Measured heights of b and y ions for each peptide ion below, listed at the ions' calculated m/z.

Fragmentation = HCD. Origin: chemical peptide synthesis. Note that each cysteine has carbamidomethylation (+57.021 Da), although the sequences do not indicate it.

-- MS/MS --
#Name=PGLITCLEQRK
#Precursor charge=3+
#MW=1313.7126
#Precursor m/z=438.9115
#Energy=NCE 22
mz height label
147.113 1 y1
155.081 10 b2
216.140 4 y3^2
268.166 6 b3
280.661 1 y4^2
303.214 1 y2
337.203 3 y5^2
381.250 4 b4
417.219 4 y6^2
431.272 7 y3
467.742 14 y7^2
482.297 2 b5
524.284 23 y8^2
560.315 12 y4
580.826 29 y9^2
584.811 3 b10^2
609.337 100 y10^2
642.328 5 b6
673.399 6 y5
755.412 1 b7
833.430 2 y6
884.455 1 b8
934.477 3 y7

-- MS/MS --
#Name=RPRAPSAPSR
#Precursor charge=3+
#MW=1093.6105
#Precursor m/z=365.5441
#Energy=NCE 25
mz height label
175.119 21 y1
180.106 13 y3^2
205.635 22 b3^2
215.624 1 y4^2
241.153 14 b4^2
254.161 3 b2
262.151 3 y2
307.666 13 y6^2
333.196 6 b6^2
343.185 1 y7^2
359.204 50 y3
368.714 28 b7^2
410.262 1 b3
417.241 3 b8^2
421.236 4 y8^2
430.241 16 y4
460.757 41 b9^2
469.762 100 y9^2
517.273 18 y5
614.326 24 y6
685.363 7 y7

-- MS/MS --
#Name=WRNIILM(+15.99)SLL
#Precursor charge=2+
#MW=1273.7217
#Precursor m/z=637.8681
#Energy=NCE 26
mz height label
132.102 16 y1
245.186 35 y2
332.218 12 y3
343.188 9 b2
398.745 6 b6^2
472.263 37 b7^2
479.253 10 y4
515.779 84 b8^2
570.315 19 b4
572.321 16 b9^2
592.337 20 y5
683.399 74 b5
796.483 72 b6
943.518 58 b7
1030.550 100 b8
1143.634 27 b9